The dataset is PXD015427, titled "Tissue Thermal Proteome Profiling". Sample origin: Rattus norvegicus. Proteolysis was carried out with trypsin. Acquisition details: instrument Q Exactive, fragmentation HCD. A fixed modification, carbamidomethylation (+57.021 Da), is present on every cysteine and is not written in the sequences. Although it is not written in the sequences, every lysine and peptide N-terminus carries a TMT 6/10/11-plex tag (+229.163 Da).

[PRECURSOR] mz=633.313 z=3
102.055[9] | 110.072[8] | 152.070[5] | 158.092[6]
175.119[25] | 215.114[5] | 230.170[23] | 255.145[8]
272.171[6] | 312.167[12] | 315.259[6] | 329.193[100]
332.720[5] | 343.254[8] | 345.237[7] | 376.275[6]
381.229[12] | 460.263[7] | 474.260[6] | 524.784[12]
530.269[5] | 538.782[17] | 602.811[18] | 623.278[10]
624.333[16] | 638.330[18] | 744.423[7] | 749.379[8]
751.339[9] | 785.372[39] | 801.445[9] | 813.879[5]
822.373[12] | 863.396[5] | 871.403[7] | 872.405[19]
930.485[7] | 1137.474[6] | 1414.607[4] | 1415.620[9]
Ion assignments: none made
Best hit: unknown
Precursor neutral mass: 1896.917 Da